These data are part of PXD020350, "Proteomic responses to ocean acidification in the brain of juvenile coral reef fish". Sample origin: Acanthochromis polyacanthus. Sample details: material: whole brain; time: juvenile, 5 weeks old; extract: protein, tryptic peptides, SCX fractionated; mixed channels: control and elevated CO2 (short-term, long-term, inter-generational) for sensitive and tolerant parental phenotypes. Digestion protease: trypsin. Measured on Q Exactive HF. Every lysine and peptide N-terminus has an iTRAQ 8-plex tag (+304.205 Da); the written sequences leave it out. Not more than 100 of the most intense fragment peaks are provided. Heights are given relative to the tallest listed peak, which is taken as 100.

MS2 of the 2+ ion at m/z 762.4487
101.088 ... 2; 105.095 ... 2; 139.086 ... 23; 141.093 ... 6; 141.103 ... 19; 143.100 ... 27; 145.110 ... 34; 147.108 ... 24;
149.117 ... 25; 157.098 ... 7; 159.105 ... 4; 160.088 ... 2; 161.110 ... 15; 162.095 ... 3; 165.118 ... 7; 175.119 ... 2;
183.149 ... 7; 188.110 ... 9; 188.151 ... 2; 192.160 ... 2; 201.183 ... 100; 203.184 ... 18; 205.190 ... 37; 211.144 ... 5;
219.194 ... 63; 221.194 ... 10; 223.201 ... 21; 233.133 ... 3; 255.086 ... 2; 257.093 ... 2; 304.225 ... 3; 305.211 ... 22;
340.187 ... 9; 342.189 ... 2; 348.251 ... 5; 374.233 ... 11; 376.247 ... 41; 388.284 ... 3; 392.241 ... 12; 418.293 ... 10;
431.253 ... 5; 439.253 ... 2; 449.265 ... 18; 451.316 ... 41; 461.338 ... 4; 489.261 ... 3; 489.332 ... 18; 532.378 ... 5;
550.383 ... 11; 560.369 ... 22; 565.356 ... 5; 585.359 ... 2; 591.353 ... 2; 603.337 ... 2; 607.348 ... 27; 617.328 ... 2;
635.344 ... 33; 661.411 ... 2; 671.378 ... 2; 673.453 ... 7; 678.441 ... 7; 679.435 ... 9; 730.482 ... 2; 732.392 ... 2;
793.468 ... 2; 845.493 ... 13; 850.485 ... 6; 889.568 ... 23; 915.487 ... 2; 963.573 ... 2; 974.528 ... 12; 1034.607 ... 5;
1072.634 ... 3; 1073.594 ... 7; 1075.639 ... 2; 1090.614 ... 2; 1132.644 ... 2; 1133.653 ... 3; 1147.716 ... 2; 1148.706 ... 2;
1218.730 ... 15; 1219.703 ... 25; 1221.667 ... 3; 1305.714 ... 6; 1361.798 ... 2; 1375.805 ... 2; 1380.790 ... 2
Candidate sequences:
1. SGWPLEVK, 0.90
Molecular formula: C57[13C]14H114N16[15N]2O18
Theoretical neutral mass: 1522.8969 Da
Precursor mass error: -9.2 ppm
Matched intensity: 26%
Backbone bonds with an ion: 7 of 7
Peak assignments: 451.32 = y1 | 550.38 = y2 | 679.44 = y3 | 889.57 = y5 | 1075.64 = y6 | 392.24 = b1 | 449.27 = b2 | 635.34 = b3 | 732.39 = b4 | 845.49 = b5 | 974.53 = b6 | 1073.59 = b7 | 532.38 = y2-H2O | 661.41 = y3-H2O | 431.25 = b2-H2O | 617.33 = b3-H2O | 607.35 = a3 | 340.19 = int PLE | 439.25 = int PLEV | 305.21 = intact tag